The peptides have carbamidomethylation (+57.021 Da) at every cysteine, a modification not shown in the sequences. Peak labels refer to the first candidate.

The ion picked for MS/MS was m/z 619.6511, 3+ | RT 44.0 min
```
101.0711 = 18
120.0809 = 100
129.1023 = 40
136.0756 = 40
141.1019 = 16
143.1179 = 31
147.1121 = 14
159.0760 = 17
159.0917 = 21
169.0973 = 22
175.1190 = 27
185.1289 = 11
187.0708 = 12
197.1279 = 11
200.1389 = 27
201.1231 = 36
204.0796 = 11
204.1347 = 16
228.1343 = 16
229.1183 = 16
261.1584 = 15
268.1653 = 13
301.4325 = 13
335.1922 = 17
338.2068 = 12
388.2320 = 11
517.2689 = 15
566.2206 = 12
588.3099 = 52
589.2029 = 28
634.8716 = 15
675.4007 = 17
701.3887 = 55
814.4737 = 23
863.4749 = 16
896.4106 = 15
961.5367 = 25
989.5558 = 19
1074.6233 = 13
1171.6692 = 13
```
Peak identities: 175.12: y1 +R; 388.23: y3 +NV; 517.27: y4 +E; 588.31: y5 +A; 701.39: y6 +L; 814.47: y7 +L; 961.54: y8 +F; 1074.62: y9 +L; 1171.67: y10 +P; 634.87: y11²⁺ +P; 589.20: b6; 896.41: b9 +PPL; 204.08: a2; 159.08: int AD-CO; 185.13: int LA; 187.07: int AD; 261.16: int LF; 120.08: imm(F)
Sequences that fit: {"CAADGNPPLFLLAENVR": 0.99}
Modifications: only the fixed ones
Error: +3.4 ppm
Bonds covered: 10 of 16
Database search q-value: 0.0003
Order taken from the database: C1-N6, N15-V16

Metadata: Sample: Equus caballus. Conditions of this sample: material: embryo (conceptus). Proteolysis: trypsin. Instrument used: Q Exactive HF. Fragmentation used: HCD.